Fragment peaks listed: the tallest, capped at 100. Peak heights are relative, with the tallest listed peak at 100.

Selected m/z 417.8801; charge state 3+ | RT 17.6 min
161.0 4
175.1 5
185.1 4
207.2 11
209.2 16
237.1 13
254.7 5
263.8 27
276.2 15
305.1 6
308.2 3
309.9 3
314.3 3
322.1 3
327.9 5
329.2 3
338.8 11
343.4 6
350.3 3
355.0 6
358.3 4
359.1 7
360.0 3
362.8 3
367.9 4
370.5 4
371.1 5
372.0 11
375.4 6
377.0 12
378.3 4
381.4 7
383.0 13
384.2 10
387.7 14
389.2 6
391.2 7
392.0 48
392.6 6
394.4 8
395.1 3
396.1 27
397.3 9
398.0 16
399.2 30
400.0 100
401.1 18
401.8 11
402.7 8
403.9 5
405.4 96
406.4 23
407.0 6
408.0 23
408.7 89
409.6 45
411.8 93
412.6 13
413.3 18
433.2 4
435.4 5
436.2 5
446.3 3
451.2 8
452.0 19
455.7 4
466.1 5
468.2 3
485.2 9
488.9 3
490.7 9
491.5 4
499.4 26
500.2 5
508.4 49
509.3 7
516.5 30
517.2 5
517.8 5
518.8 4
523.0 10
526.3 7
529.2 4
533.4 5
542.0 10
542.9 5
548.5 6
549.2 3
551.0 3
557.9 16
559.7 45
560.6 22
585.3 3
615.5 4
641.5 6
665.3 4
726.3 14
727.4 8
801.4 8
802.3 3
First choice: HVLTC[Carbamidomethyl]DIHTR 99%
Molecular formula: C52H86N18O16S | Mass error: -0.4 ppm | Explained intensity: 18% | Observed mass: 1250.618 Da | Stretches of unproven order: C5-D6
Annotation: 175.1 = y(1), 207.2 = y(3)^2+, 209.2 = a(2), 237.1 = b(2), 263.8 = y(4)^2+, 276.2 = y(2), 350.3 = b(3), 413.3 = y(3), 451.2 = b(4), 452.0 = y(7)^2+, 508.4 = y(8)^2+, 526.3 = y(4), 557.9 = y(9)^2+, 726.3 = b(6), 727.4 = b(6) M+1, 801.4 = y(6), 802.3 = y(6) M+1

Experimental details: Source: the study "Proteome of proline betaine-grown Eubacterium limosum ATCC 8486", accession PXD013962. The sample material stems from Eubacterium limosum. Sample conditions: strain: ATCC 8486; material: cells; medium: defined medium with 50 mM proline betaine; treatment: growth substrate proline betaine. Cleaved with trypsin. Measured on Orbitrap Fusion. MS2 resolution: low (0.5 m/z tolerance).